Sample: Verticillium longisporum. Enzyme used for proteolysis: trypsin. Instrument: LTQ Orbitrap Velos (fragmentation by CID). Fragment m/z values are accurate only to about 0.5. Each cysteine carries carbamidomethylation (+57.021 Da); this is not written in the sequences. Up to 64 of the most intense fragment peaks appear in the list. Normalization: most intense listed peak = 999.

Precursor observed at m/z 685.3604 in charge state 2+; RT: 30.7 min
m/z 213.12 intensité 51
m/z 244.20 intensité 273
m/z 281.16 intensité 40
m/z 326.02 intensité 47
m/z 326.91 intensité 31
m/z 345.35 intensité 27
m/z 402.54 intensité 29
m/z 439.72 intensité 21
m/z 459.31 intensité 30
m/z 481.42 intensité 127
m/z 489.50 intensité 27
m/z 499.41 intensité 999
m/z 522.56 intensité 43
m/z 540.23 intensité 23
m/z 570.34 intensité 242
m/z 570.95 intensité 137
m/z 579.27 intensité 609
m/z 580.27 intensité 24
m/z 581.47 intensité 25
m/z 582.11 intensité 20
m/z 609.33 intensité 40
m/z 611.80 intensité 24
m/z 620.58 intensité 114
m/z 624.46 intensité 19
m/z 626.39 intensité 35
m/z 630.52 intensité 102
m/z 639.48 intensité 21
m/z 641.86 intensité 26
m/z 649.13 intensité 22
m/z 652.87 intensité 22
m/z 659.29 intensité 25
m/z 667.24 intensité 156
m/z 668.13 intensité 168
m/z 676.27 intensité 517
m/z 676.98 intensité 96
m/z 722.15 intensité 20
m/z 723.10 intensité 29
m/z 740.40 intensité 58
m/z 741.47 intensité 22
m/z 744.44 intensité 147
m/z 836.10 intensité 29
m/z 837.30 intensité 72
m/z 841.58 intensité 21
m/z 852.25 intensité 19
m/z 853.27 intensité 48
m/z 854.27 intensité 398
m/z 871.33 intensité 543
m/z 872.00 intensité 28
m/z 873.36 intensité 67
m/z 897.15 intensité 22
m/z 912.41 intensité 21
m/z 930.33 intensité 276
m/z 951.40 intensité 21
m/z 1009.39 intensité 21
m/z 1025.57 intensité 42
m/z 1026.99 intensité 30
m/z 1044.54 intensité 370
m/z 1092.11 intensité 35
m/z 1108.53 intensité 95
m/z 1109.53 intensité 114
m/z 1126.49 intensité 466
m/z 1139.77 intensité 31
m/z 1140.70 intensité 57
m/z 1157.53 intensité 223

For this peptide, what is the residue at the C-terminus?
K = lysine.

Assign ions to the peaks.
y2 = 244.20, y3 = 345.35, y5 = 499.41, y6 = 630.52, y7 = 744.44, y8 = 873.36, y9 = 930.33, y10 = 1044.54, y11 = 1157.53, y11++ = 579.27, b2 = 213.12, b6 = 626.39, b7 = 740.40, b8 = 871.33, b10 = 1025.57, b11 = 1126.49, y5-H2O = 481.42, y9-H2O = 912.41, y11-H2O++ = 570.34, b6-NH3 = 609.33, b9-NH3 = 951.40, b11-H2O = 1108.53, b11-NH3 = 1109.53, precursor-H2O++ = 676.27, b7 M+1 = 741.47

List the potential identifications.
1. VIINGENMPGTPK | almost certain

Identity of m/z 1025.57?
m/z: 1025.57 | Ion: b10 | Description: the first 10 residues (VIINGENMPG), charge 1+